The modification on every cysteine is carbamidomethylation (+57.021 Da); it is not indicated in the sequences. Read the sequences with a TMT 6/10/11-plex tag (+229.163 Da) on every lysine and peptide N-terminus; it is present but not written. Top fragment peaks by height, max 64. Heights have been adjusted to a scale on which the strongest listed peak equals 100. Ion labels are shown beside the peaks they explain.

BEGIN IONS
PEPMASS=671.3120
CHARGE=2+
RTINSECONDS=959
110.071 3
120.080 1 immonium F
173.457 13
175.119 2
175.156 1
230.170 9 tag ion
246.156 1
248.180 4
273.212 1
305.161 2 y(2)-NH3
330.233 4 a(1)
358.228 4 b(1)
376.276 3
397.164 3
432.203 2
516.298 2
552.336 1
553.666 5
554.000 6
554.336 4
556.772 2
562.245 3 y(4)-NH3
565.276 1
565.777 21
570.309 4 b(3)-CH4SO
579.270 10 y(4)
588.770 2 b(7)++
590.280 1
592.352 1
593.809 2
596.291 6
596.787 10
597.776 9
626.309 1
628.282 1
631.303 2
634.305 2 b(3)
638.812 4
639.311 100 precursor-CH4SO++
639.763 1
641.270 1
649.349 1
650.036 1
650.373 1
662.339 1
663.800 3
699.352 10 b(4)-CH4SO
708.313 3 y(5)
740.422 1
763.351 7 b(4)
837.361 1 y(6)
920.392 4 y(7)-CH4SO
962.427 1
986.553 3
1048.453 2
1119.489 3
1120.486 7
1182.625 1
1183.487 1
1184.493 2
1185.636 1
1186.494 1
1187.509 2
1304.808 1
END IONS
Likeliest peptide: QM(+15.99)EEPCRF, probability 90%
PTMs: oxidation on M2
Monoisotopic mass: 1340.6056 Da
Mass error: +2.9 ppm
Matched intensity: 53%
From protein: Glycodelin (PAEP, P09466)
Location: 173-180
Species: Homo sapiens

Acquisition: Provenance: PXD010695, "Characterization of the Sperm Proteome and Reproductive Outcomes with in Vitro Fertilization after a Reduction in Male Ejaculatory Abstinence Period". This one is from Homo sapiens. Sample details: material: sperm from semen; clinical group: normal. Proteins were digested with trypsin. Instrument: Orbitrap Fusion (fragmentation by HCD).